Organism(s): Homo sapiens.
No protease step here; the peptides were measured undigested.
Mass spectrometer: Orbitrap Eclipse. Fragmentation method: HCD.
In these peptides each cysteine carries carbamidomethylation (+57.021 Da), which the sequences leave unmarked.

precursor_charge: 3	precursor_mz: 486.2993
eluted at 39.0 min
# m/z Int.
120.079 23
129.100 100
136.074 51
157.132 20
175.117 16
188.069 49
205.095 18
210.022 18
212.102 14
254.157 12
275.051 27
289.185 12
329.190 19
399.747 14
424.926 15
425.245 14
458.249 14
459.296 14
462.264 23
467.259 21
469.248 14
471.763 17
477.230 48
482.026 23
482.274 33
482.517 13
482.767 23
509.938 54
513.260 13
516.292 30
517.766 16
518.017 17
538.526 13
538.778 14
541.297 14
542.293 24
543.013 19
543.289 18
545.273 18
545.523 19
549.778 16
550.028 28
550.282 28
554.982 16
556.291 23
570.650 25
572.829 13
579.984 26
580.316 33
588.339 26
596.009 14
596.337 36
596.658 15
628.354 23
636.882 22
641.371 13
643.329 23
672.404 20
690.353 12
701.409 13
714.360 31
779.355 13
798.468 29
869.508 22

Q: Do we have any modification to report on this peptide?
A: No modifications to list.

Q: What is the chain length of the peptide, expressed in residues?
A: The peptide has 14 residues.

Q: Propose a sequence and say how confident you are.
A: LAKFKAPLEAVAAK
Estimated confidence: secure
Other contenders: n/a

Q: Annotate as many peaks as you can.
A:
m/z 289.185: y3
m/z 459.296: y5
m/z 588.339: y6
m/z 701.409: y7
m/z 798.468: y8
m/z 399.747: y8++
m/z 869.508: y9
m/z 572.829: y11++
m/z 636.882: y12++
m/z 424.926: y12+++
m/z 672.404: y13++
m/z 129.100: y1-H2O
m/z 157.132: a2
m/z 120.079: imm F